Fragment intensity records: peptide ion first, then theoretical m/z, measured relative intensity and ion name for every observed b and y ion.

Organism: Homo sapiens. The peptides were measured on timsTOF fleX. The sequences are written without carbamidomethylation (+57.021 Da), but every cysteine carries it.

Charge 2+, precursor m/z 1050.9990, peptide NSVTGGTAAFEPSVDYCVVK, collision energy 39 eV
402.20=755 "b4"
617.29=292 "b7"
668.34=901 "y5"
688.33=475 "b8"
759.36=999 "b9"
783.37=658 "y6"
906.43=110 "b10"
1035.47=573 "b11"
1066.52=317 "y9"
1195.57=609 "y10"
1342.63=110 "y11"
1413.67=317 "y12"
1484.71=231 "y13"

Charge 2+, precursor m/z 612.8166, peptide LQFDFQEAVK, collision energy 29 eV
389.22=613 "b3"
446.26=255 "y4"
504.25=182 "b4"
574.32=375 "y5"
651.31=221 "b5"
721.39=340 "y6"
836.41=579 "y7"
979.45=261 "b8"
983.48=999 "y8"
1078.52=221 "b9"

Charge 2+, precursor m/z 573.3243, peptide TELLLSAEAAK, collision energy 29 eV
231.10=739 "b2"
344.18=739 "b3"
457.27=706 "b4"
489.27=467 "y5"
576.30=999 "y6"
689.38=684 "y7"
802.47=369 "y8"
915.55=608 "y9"

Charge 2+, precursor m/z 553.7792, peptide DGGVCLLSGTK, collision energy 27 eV
230.08=462 "b3"
392.21=369 "y4"
489.18=327 "b5"
505.30=520 "y5"
602.26=92 "b6"
618.38=588 "y6"
715.34=319 "b7"
778.41=999 "y7"
802.38=386 "b8"
859.40=84 "b9"
877.48=361 "y8"
934.50=76 "y9"
960.45=361 "b10"

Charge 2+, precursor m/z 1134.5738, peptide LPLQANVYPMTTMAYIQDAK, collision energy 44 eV
523.32=866 "b5"
574.32=266 "y5"
637.37=826 "b6"
736.44=626 "b7"
899.50=253 "b8"
1228.64=120 "b11"
1369.65=999 "y12"

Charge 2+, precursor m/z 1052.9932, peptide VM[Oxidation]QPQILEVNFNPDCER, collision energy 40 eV
375.17=586 "b3"
676.27=792 "y5"
790.31=655 "y6"
826.45=999 "b7"
955.49=517 "b8"
1051.43=672 "y8"
1054.56=861 "b9"
1279.54=310 "y10"
1505.71=620 "y12"

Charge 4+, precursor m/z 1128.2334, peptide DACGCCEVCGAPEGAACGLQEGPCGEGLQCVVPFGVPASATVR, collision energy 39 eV
347.10=214 "b3"
351.20=609 "y7++"
446.27=343 "y4"
533.30=249 "y5"
551.31=759 "y11++"
564.15=223 "b5"
600.84=810 "y12++"
604.34=433 "y6"
650.37=266 "y13++"
701.39=399 "y7"
724.18=210 "b6"
800.46=219 "y8"
853.23=313 "b7"
857.48=339 "y9"
879.47=450 "y17++"
952.30=313 "b8"
972.50=176 "y19++"
1004.55=206 "y10"
1101.05=197 "y21++"
1101.61=999 "y11"
1112.33=107 "b9"
1129.56=377 "y22++"
1169.35=193 "b10"
1194.08=206 "y23++"
1200.67=682 "y12"
1240.39=420 "b11"
1258.11=193 "y24++"
1299.74=201 "y13"
1459.77=86 "y14"
1466.48=176 "b13"
1587.83=39 "y15"
1665.58=240 "b16"

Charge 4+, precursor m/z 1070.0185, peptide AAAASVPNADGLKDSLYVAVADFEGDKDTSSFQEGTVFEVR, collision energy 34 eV
403.23=574 "y3"
471.26=255 "b6"
550.30=861 "y4"
606.31=744 "y10++"
649.37=298 "y5"
750.41=521 "y6"
807.44=999 "y7"
872.45=500 "b18++"
907.97=425 "b19++"
936.48=383 "y8"
951.45=266 "y17++"
957.50=468 "b20++"
1064.54=425 "y9"
1182.53=595 "y21++"
1298.64=244 "y11"
1490.21=234 "b30++"

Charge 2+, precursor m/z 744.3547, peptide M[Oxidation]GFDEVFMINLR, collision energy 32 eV
352.13=450 "b3"
402.25=774 "y3"
467.16=999 "b4"
515.33=774 "y4"
596.20=649 "b5"
646.37=624 "y5"
695.27=724 "b6"
793.44=912 "y6"
892.51=287 "y7"
973.38=125 "b8"
1021.55=262 "y8"
1086.46=287 "b9"
1136.58=300 "y9"
1340.67=362 "y11"

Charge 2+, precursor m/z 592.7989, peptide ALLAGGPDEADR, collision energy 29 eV
298.21=326 "b3"
361.18=168 "y3"
369.25=306 "b4"
426.27=423 "b5"
483.29=189 "b6"
490.23=163 "y4"
605.25=107 "y5"
702.31=316 "y6"
759.33=321 "y7"
816.35=984 "y8"
887.39=999 "y9"
1000.47=250 "y10"
1010.48=51 "b11"

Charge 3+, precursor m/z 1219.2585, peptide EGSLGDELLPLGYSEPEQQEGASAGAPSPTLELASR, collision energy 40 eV
446.27=789 "y4"
688.40=679 "y6"
801.36=493 "b8"
886.50=382 "y8"
914.45=370 "b9"
1048.52=715 "y21++"
1070.58=481 "y10"
1124.58=592 "b11"
1156.55=876 "y23++"
1198.64=999 "y12"
1266.60=777 "y25++"
1344.67=111 "b13"
1371.66=801 "y27++"